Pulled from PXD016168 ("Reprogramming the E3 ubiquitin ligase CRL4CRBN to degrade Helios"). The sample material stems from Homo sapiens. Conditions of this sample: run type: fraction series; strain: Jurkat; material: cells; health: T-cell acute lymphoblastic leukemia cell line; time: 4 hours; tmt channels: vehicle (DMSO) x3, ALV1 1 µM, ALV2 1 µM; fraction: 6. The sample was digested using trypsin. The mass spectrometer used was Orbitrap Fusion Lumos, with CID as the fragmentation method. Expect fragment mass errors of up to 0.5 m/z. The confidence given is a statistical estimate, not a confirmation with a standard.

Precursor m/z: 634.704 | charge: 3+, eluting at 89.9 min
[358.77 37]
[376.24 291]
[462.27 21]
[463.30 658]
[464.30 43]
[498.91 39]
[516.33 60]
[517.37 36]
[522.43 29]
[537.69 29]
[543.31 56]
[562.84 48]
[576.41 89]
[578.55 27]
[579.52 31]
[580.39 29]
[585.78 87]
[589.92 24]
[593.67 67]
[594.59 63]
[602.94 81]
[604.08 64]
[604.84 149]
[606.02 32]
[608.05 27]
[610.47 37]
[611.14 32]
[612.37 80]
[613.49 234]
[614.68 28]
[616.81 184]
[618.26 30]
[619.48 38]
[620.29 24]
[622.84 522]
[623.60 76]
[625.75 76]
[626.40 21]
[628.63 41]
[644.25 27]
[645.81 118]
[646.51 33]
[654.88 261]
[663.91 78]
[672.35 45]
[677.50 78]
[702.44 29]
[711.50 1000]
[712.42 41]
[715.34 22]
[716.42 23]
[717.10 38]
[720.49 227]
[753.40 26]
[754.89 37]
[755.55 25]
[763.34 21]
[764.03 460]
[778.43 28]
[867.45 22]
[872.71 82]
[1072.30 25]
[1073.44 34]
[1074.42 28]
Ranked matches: {"[TMT6plex]-AEIPLNEQTTLSK[TMT6plex]": "99%"}
PTMs: a TMT 6/10/11-plex tag on the N-terminus and a TMT 6/10/11-plex tag on K13
Monoisotopic mass: 1901.0875 Da
Share of listed intensity explained: 65%
Bonds covered: 8 of 12
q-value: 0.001
Protein: Putative Polycomb group protein ASXL2 (ASXL2, Q76L83)
Taxon: Homo sapiens
Neutral mass: 1901.090 Da
Annotated peaks: b11-H2O++ = 711.50, y2+ = 463.30, y9-H2O++ = 622.84, b12++ = 764.03, y1+ = 376.24, b10-H2O++ = 654.88, b9++ = 613.49, b11++ = 720.49, y3+ = 576.41, a4+ = 612.37, y4+ = 677.50, b3+ = 543.31, b8++ = 562.84, y2+ iso1 = 464.30, y5+ = 778.43, b5+ = 753.40, b6+ = 867.45